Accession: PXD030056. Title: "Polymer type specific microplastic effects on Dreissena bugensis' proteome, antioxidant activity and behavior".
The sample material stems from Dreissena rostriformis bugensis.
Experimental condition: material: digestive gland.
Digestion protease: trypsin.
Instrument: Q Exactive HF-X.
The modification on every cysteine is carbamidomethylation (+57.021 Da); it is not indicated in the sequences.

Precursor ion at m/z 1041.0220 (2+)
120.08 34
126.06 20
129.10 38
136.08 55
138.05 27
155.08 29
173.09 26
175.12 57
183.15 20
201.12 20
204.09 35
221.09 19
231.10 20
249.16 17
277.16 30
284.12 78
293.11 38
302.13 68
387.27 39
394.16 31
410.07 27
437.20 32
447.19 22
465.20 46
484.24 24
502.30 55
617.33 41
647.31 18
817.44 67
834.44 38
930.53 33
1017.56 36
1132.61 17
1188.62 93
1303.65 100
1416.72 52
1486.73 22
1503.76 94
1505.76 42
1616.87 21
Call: ATEYLSLDGNSLSIDDLVR (prob. 99%)
Modifications: none
Elemental formula: C89H145N23O34
Monoisotopic mass: 2080.0324 Da
Share of listed intensity explained: 78%
Backbone bonds with an ion: 14 of 18
From protein: Histidine ammonia-lyase (DPMN_004066, A0A9D4RT81)
Location: 109-127
Observed mass: 2080.029 Da
Stretches of unproven order: A1-T2, G9-N10, S13-I14, L17-V18
Fragment matches: 1303.65 is y12; 1503.76 is y14; 1188.62 is y11; 284.12 is b3-H2O; 302.13 is b3; 817.44 is y7; 175.12 is y1; 136.08 is imm. Y; 502.30 is y4; 1416.72 is y13; 465.20 is b4; 617.33 is y5; 387.27 is y3; 293.11 is EY internal; 1017.56 is y9; 930.53 is y8; 437.20 is a4; 394.16 is TEY internal; 277.16 is YL internal; 155.08 is b2-H2O; 173.09 is b2; 1486.73 is y14-NH3; 447.19 is b4-H2O; 1616.87 is y15; 201.12 is LS internal; 231.10 is TE internal; 647.31 is b6-H2O; 249.16 is YL-CO internal